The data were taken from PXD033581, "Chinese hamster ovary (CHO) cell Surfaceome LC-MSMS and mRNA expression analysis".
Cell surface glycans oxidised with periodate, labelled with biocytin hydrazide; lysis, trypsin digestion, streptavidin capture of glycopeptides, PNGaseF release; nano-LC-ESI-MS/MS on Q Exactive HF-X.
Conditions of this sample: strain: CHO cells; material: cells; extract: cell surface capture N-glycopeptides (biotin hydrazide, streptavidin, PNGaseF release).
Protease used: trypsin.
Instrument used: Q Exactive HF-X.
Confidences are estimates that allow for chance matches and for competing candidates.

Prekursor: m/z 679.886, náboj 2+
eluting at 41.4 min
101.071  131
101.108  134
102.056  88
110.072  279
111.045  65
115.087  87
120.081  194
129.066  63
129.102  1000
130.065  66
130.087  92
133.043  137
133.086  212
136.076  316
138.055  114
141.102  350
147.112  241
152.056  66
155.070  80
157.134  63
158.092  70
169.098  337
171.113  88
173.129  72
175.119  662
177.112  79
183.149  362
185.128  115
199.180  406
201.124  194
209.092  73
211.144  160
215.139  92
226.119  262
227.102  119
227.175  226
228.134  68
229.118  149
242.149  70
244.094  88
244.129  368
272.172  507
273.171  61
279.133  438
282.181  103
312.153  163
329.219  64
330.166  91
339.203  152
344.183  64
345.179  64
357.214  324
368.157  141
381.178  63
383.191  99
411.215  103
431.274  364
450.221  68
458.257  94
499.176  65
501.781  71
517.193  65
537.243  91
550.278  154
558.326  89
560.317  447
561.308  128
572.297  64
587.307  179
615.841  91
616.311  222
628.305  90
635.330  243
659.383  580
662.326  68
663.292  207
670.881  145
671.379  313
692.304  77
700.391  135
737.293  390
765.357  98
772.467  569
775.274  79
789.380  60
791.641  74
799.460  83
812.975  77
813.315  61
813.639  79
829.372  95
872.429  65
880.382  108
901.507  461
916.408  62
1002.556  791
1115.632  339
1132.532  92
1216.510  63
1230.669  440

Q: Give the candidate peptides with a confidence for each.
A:
* KN[+0.9840]ITELVEGAKR - very high, 99%

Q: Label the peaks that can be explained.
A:
101.108: a1
102.056: E immonium
158.092: y1-NH3
175.119: y1
226.119: b2-H2O
227.102: b2-NH3
244.129: b2
312.153: N[+0.9840]IT-H2O internal
329.219: a3
330.166: N[+0.9840]IT internal
339.203: b3-H2O
344.183: ITE internal
357.214: b3
431.274: y4
458.257: b4
501.781: y9^2
558.326: y10^2
560.317: y5
587.307: b5
615.841: y11^2
659.383: y6
670.881: precursor-H2O^2
671.379: precursor-NH3^2
700.391: b6
772.467: y7
799.460: b7
901.507: y8
1002.556: y9
1115.632: y10
1230.669: y11

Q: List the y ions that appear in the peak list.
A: y1, y4, y5, y6, y7, y8, y9, y10 and y11.

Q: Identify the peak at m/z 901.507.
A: m/z 901.507 represents y8, namely the last 8 residues (ELVEGAKR), charge 1+.

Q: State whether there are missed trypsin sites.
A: Cleavage was missed after K1 and K11, for a total of 2.